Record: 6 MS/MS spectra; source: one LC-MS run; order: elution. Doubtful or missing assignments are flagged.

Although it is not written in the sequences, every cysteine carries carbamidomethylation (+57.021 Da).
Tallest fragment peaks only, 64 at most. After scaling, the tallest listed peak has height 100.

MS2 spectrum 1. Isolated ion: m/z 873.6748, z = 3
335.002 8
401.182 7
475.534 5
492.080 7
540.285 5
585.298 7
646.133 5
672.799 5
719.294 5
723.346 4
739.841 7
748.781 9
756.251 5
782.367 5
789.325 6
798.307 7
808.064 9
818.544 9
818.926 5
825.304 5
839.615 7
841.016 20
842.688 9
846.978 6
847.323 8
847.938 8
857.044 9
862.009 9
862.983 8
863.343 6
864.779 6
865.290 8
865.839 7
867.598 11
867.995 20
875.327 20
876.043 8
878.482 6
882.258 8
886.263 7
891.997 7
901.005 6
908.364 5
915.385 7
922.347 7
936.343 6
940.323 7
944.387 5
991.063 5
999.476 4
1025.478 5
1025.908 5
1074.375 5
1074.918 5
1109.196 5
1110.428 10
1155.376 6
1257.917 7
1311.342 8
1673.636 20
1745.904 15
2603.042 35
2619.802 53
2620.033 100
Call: NNTAAETEDDESDGEDRGGGTS[Phospho]GVR (0.25); else NNTAAETEDDESDGEDRGGGT[Phospho]SGVR (0.15); else NNTAAETEDDES[Phospho]DGEDRGGGTSGVR (0.15); else anything else (0.45)
Precursor neutral mass: 2618.003 Da
Peak assignments, taking the likeliest candidate: 1673.636: y(16), 401.182: b(4), 841.016: prec-H3PO4 3+, 867.995: prec-NH3 3+

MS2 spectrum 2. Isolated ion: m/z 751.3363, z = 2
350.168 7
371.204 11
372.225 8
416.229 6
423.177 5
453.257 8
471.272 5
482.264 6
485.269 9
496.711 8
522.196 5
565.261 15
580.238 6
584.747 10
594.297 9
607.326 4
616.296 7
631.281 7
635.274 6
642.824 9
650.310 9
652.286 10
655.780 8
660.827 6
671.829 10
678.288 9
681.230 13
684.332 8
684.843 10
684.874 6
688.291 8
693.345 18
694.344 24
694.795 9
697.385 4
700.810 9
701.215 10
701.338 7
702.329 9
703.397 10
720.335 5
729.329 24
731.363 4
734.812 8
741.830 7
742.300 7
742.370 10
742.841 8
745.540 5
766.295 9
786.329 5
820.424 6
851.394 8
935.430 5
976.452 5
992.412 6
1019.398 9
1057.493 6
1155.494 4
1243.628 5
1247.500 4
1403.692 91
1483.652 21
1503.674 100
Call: TPLTS[Phospho]ADEHVHSK (0.35); else T[Phospho]PLTSADEHVHSK (0.30); else TPLT[Phospho]SADEHVHSK (0.20)
Precursor neutral mass: 1500.658 Da
Peak assignments, taking the likeliest candidate: 371.204: y(3), 607.326: y(5), 851.394: y(7), 652.286: y(11) 2+, 700.810: y(12) 2+, 580.238: b(5), 766.295: b(7), 678.288: b(12) 2+, 482.264: b(5)-H3PO4

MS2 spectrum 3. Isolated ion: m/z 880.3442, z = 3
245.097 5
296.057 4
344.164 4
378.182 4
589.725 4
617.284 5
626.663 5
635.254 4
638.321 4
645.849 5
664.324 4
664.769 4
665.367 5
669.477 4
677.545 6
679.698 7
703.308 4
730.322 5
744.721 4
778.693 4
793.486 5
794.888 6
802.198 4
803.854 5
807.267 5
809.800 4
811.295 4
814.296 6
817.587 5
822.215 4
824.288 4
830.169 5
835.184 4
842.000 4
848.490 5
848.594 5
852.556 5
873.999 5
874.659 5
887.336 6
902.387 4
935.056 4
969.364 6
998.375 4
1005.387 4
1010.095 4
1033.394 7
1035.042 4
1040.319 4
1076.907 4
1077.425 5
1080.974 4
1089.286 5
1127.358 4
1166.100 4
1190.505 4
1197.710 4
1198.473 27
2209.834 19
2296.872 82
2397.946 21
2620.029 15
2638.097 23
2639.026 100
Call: DQVSGSGANNTEWDTGY[Phospho]DSDERR (0.85); else anything else (0.15)
Error: -3.7 ppm
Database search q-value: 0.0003
Precursor neutral mass: 2638.011 Da
Peak assignments: 589.725: y(9) 2+, 969.364: y(15) 2+, 1033.394: y(17) 2+, 1076.907: y(18) 2+, 2209.834: y(19), 2296.872: y(20), 1198.473: y(21) 2+, 842.000: y(22) 3+, 2639.026: prec

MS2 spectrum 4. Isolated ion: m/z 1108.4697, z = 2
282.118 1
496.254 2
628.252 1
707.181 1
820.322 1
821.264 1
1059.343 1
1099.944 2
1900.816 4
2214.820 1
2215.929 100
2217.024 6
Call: AEDPSQPDSAGY[Phospho]TALHYASR (0.20); else AEDPSQPDS[Phospho]AGYTALHYASR (0.20); else AEDPSQPDSAGYT[Phospho]ALHYASR (0.15); else anything else (0.45)
Precursor neutral mass: 2214.925 Da
Peak assignments, taking the likeliest candidate: 496.254: y(4), 1900.816: y(17), 628.252: b(6), 1099.944: prec-NH3 2+, 2215.929: prec

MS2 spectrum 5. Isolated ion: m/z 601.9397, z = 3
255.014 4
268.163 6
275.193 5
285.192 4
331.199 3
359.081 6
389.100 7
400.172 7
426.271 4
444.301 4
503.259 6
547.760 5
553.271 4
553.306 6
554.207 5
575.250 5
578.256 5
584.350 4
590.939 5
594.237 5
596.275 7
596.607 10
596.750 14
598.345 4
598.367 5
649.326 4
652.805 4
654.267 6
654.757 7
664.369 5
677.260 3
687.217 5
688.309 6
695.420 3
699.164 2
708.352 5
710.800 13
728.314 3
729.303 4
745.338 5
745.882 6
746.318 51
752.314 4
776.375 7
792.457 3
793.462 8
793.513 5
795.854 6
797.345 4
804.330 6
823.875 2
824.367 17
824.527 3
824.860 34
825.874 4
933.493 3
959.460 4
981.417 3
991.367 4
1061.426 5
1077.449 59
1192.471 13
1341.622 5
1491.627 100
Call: GVGVALDDPY[Phospho]ENYRR (0.50); else GVGVALDDPYENY[Phospho]RR (0.45)
Precursor neutral mass: 1802.797 Da
Peak assignments, taking the likeliest candidate: 1077.449: y(7), 1192.471: y(8), 596.750: y(8) 2+, 654.267: y(9) 2+, 710.800: y(10) 2+, 1491.627: y(11), 746.318: y(11) 2+, 795.854: y(12) 2+, 824.367: y(13) 2+, 596.275: prec-NH3 3+, 596.607: prec-NH3 3+ isotope

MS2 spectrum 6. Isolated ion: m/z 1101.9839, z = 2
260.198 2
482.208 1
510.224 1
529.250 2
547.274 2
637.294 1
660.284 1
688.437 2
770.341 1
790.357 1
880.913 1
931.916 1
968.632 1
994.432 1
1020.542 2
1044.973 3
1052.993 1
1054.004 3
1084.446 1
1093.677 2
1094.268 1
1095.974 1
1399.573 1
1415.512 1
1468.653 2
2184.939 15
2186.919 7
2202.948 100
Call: QSETVDQNS[Phospho]DSDEMLAILK (0.45); else QSETVDQNSDS[Phospho]DEMLAILK (0.40); else anything else (0.15)
Precursor neutral mass: 2201.953 Da
Peak assignments, taking the likeliest candidate: 260.198: y(2), 688.437: y(6), 994.432: y(17) 2+, 660.284: b(6), 880.913: y(16)-H3PO4 2+, 770.341: b(7)-H2O, 1052.993: prec-H3PO4 2+, 2202.948: prec

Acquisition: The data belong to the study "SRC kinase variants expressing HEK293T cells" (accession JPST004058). Species: Homo sapiens. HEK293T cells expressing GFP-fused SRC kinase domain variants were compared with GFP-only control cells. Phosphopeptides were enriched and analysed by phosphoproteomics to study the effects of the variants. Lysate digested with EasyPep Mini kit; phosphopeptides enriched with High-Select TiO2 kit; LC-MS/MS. Digested with trypsin.